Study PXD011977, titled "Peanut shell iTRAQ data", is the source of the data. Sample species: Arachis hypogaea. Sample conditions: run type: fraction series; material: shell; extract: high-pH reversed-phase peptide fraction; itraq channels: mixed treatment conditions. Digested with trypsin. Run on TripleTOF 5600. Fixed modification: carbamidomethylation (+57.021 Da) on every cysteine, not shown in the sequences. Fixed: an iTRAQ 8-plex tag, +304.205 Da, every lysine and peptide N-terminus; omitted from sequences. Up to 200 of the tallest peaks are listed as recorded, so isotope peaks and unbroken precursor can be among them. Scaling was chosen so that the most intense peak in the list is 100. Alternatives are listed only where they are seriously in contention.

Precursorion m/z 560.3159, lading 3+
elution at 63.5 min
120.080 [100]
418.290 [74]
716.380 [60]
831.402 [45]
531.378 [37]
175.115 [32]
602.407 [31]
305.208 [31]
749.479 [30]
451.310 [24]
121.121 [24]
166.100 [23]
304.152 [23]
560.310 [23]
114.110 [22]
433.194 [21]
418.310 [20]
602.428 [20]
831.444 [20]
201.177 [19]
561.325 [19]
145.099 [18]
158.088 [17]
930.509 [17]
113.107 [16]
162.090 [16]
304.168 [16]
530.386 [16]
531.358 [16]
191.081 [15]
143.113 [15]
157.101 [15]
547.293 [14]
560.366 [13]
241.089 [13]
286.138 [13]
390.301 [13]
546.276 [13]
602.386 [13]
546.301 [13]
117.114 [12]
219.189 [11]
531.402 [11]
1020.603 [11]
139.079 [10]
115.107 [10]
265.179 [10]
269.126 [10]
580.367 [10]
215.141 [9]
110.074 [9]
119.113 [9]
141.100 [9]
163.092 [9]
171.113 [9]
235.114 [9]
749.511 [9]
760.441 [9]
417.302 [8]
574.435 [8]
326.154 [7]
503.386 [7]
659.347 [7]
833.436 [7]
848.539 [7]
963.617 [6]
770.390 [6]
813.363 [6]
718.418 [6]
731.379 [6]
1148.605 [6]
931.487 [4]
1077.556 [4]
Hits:
1) LIAFVDGLIEER: 99%
Modified residues: only the fixed ones | Molecular formula: C70[13C]7H127N18[15N]O22 | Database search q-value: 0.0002 | Precursor neutral mass: 1677.926 Da
Annotation: 113.107 tag reporter, 114.110 tag reporter, 115.107 tag reporter, 117.114 tag reporter, 119.113 tag reporter, 121.121 tag reporter, 158.088 y1-NH3, 171.113 int(GL), 175.115 y1, 286.138 y2-H2O, 304.168 y2, 305.208 cleaved tag, 390.301 a1, 418.290 b1, 433.194 y3, 503.386 a2, 531.378 b2, 546.276 y4, 574.435 a3, 602.428 b3, 659.347 y5, 716.380 y6, 749.479 b4, 831.402 y7, 848.539 b5, 930.509 y8, 963.617 b6, 1020.603 b7, 1077.556 y9, 1148.605 y10